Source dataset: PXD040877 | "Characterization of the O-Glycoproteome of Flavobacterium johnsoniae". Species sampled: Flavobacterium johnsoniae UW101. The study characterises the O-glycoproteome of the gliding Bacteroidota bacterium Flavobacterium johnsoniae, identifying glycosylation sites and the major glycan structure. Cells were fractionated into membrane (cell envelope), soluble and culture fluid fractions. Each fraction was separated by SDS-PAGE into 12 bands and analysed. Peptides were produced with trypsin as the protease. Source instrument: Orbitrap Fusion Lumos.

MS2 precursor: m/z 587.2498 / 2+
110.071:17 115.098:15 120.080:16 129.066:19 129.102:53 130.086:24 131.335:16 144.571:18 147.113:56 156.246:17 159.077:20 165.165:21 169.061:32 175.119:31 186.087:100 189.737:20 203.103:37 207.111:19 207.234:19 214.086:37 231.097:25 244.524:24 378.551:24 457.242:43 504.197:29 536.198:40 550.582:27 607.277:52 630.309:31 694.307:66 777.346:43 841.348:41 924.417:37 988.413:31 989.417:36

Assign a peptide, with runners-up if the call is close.
GQFM[+15.9949]SPESM[+15.9949]K
Est. probability: 0.99

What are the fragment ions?
120.080 imm(F), 129.102 y1-H2O, 130.086 y1-NH3, 147.113 y1, 169.061 b2-NH3, 186.087 b2, 607.277 y5, 630.309 y6-CH4SO, 694.307 y6, 777.346 y7-CH4SO, 841.348 y7, 924.417 y8-CH4SO, 988.413 y8, 989.417 y8 iso1

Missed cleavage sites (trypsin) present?
It has none.

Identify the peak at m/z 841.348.
Peak at m/z 841.348, assigned y7: the last 7 residues (MSPESMK), charge 1+.

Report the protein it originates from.
3-deoxy-8-phosphooctulonate synthase (Fjoh_3513, A5FE37), residues 149 to 158.

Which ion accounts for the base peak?
Ion b2 is the peak at m/z 186.087: the first 2 residues (GQ), charge 1+.